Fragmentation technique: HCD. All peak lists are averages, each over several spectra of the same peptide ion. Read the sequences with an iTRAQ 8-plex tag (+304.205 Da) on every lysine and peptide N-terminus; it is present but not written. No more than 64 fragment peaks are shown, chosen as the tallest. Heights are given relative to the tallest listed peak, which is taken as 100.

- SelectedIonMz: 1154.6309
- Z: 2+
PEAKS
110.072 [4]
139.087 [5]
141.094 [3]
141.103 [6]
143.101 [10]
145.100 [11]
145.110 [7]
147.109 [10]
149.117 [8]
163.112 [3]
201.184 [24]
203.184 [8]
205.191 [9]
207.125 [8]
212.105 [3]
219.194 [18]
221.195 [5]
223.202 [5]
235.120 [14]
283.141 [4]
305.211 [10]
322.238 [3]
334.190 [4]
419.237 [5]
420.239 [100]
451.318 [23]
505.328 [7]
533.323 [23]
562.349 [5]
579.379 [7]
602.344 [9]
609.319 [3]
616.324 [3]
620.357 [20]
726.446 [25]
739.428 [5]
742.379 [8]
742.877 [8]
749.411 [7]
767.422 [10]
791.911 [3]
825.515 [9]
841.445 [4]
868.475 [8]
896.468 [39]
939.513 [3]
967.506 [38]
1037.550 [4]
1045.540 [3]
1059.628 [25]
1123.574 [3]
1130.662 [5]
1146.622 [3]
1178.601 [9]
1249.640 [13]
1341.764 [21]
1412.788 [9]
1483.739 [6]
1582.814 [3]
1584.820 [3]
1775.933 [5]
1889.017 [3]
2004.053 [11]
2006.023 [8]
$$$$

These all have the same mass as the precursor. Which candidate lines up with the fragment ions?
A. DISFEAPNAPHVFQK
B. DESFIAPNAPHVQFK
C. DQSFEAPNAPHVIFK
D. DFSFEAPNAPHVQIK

DISFEAPNAPHVFQK, candidate A. Count the b and y ions that match: 22 for A, 17 for B, 3 for C and 3 for D.

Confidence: 99%
Annotation: imm(H) 110.07; int PH-CO 207.13; int PN 212.11; int PH 235.12; int APN 283.14; intact tag 305.21; int PHV 334.19; b1+ 420.24; y1+ 451.32; a2+ 505.33; b2+ 533.32; y2-NH3+ 562.35; y2+ 579.38; b3-H2O+ 602.34; int PHVFQ 609.32; int PNAPHV 616.32; b3+ 620.36; y3+ 726.45; a4+ 739.43; b11++ 742.38; b11++ M+1 742.88; b4-H2O+ 749.41; b4+ 767.42; b12++ 791.91; y4+ 825.52; a5+ 868.48; b5+ 896.47; a6+ 939.51; b6+ 967.51; y6+ 1059.63; y7+ 1130.66; b8+ 1178.60; b9+ 1249.64; y9+ 1341.76; y10+ 1412.79; b11+ 1483.74; b12+ 1582.81; y13+ 1775.93; y14+ 1889.02